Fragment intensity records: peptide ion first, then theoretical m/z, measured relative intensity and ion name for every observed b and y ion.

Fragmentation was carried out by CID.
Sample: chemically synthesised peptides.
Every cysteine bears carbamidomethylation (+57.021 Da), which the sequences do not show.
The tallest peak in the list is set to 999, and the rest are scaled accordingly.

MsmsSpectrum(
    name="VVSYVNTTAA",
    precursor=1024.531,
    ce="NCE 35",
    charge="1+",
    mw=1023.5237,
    mass_to_charge=np.array([449.239,477.230,548.308,576.299,662.351,739.362,763.398,826.394,864.446,935.483]),
    relInt=np.array([54,40,95,40,81,40,189,95,391,999]),
    annotation=["b4","y5","b5","y6","b6","y7","b7","y8","b8","b9"]
)

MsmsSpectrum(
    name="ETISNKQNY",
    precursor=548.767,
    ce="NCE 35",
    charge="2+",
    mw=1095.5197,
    mass_to_charge=np.array([182.081,231.098,296.124,344.182,377.180,401.209,424.183,431.214,433.722,458.230,484.246,552.278,666.321,673.352,753.353,801.410,866.437,915.453,967.484]),
    relInt=np.array([235,73,323,88,73,15,103,73,294,646,73,15,323,29,999,191,264,162,15]),
    annotation=["y1","b2","y2","b3","y6++","b7++","y3","b4","y7++","b8++","y8++","y4","y5","b6","y6","b7","y7","b8","y8"]
)

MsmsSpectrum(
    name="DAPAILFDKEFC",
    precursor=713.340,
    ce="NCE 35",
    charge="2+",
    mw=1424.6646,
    mass_to_charge=np.array([284.124,326.117,355.161,423.179,455.159,468.245,536.263,550.785,581.329,583.254,620.308,624.319,655.826,698.281,728.398,843.425,845.350,958.434,971.520,1071.518,1100.562,1142.555,1239.608,1247.631]),
    relInt=np.array([30,120,90,10,20,190,20,30,200,110,999,60,100,190,70,40,460,529,30,70,250,20,20,390]),
    annotation=["b3","y2","b4","y6++","y3","b5","y8++","b10++","b6","y4","y10++","b11++","y11++","y5","b7","b8","y6","y7","b9","y8","b10","y9","y10","b11"]
)

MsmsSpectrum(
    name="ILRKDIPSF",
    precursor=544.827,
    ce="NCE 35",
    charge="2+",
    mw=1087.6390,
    mass_to_charge=np.array([166.086,227.175,253.118,313.703,350.171,353.692,370.245,383.277,418.771,431.743,462.287,463.255,488.285,511.371,626.398,706.377,739.482,836.535,862.478,923.567]),
    relInt=np.array([20,10,100,10,460,10,20,30,150,10,310,100,30,40,480,20,999,20,30,10]),
    annotation=["y1","b2","y2","b5++","y3","y6++","b6++","b3","b7++","y7++","b8++","y4","y8++","b4","b5","y6","b6","b7","y7","b8"]
)

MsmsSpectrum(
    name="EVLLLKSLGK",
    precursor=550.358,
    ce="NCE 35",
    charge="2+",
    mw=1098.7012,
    mass_to_charge=np.array([204.134,229.118,317.218,342.202,379.760,404.250,436.302,455.286,485.837,532.345,568.370,645.429,758.513,871.598,896.582,953.603]),
    relInt=np.array([79,184,26,237,79,342,999,158,263,579,131,815,579,552,53,79]),
    annotation=["y2","b2","y3","b3","y7++","y4","y8++","b4","y9++","y5","b5","y6","y7","y8","b8","b9"]
)

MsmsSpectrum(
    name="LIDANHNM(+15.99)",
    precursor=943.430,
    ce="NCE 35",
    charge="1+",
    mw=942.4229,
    mass_to_charge=np.array([417.155,531.198,602.235,664.341,717.262,778.384,830.346]),
    relInt=np.array([180,150,350,539,290,999,30]),
    annotation=["y3","y4","y5","b6","y6","b7","y7"]
)

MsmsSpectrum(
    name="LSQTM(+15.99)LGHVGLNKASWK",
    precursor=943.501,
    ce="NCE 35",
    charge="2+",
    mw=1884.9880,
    mass_to_charge=np.array([420.224,491.261,619.356,728.890,733.399,747.371,777.409,779.414,843.443,846.483,870.448,884.429,886.959,903.505,983.498,1002.573,1139.632,1153.603,1196.653,1267.646,1309.738,1395.741,1553.810]),
    relInt=np.array([166,166,111,111,222,166,111,166,55,111,278,278,111,999,389,278,222,166,333,111,222,111,55]),
    annotation=["y3","y4","y5","y13++","y6","b7","b15++","y14++","y15++","y7","b16++","b8","y16++","y8","b9","y9","y10","b11","y11","b12","y12","b13","b15"]
)

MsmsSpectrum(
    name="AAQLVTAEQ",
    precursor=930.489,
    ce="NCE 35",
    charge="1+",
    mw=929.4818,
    mass_to_charge=np.array([384.224,448.204,483.293,547.272,584.340,655.377,660.356,784.420,788.415,859.452]),
    relInt=np.array([30,40,150,40,180,350,30,999,30,10]),
    annotation=["b4","y4","b5","y5","b6","b7","y6","b8","y7","y8"]
)

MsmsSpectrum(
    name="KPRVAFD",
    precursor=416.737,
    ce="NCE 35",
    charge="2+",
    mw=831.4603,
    mass_to_charge=np.array([134.045,281.113,350.219,352.690,382.256,481.325,552.362,607.320,699.430,704.373]),
    relInt=np.array([53,131,605,53,26,26,131,79,79,999]),
    annotation=["y1","y2","b6++","y6++","b3","b4","b5","y5","b6","y6"]
)

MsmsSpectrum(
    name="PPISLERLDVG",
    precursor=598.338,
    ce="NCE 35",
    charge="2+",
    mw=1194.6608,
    mass_to_charge=np.array([195.113,308.197,395.229,397.232,453.774,508.313,511.287,549.811,559.320,560.822,637.356,688.362,793.457,801.446,888.479,906.541,1001.563,1021.568,1098.615]),
    relInt=np.array([30,50,30,80,50,20,999,330,80,220,30,110,10,80,440,20,140,20,200]),
    annotation=["b2","b3","b4","b7++","b8++","b5","b9++","y10++","y5","b10++","b6","y6","b7","y7","y8","b8","y9","b9","y10"]
)

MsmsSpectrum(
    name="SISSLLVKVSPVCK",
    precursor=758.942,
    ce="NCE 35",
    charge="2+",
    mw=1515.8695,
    mass_to_charge=np.array([288.155,307.143,375.187,406.212,409.234,414.763,458.768,464.297,488.271,503.265,507.813,515.310,556.340,571.852,590.297,601.356,615.368,658.884,685.889,689.365,700.424,715.426,817.460,828.519,916.528,927.587,1014.619,1029.613,1111.672,1142.697,1210.741,1229.729,1316.761,1370.771]),
    relInt=np.array([60,280,40,30,20,10,20,20,80,749,30,60,40,150,719,140,130,450,50,759,190,70,999,40,879,490,599,679,100,100,250,60,150,120]),
    annotation=["b3","y2","b4","y3","y7++","b8++","y8++","b9++","b5","y4","b10++","y9++","b11++","y10++","y5","b6","y11++","y12++","b13++","y6","b7","y13++","y7","b8","y8","b9","b10","y9","b11","y10","b12","y11","y12","b13"]
)

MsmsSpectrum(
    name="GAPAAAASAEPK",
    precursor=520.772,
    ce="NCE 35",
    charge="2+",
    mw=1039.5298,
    mass_to_charge=np.array([226.119,244.166,297.156,337.179,368.193,373.208,408.217,439.230,444.245,456.743,492.261,510.267,531.277,597.299,602.314,668.336,673.352,744.389,797.379,815.426,894.432,912.479]),
    relInt=np.array([107,309,83,36,321,190,71,333,143,999,214,214,202,119,904,238,642,262,285,59,59,59]),
    annotation=["b3","y2","b4","y7++","b5","y3","y9++","b6","y4","y10++","y11++","b7","y5","b8","y6","b9","y7","y8","b10","y9","b11","y10"]
)

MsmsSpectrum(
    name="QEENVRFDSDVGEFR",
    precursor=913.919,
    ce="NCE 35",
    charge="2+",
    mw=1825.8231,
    mass_to_charge=np.array([322.187,508.251,607.320,663.826,720.847,722.347,756.363,785.368,809.379,826.863,849.890,924.406,1018.459,1071.474,1105.491,1220.518,1319.586,1505.650,1652.719]),
    relInt=np.array([193,48,999,24,180,36,36,337,554,24,36,36,397,84,24,530,12,96,48]),
    annotation=["y2","y4","y5","y11++","y12++","y6","b6","y13++","y7","b14++","y14++","y8","b8","y9","b9","b10","b11","b13","b14"]
)

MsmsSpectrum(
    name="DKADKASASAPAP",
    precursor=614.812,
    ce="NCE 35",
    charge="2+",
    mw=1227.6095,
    mass_to_charge=np.array([187.108,244.129,315.166,355.198,358.682,430.193,442.230,473.235,513.267,521.762,557.299,558.288,600.299,629.325,671.336,716.357,787.394,799.431,874.427,914.458,985.495,1042.516]),
    relInt=np.array([78,98,78,59,39,196,764,39,294,59,548,235,215,137,137,411,999,137,98,176,509,431]),
    annotation=["y2","b2","b3","y4","b7++","b4","y5","b10++","y6","b11++","y12++","b5","y7","b6","y8","b7","b8","y9","b9","y10","y11","b11"]
)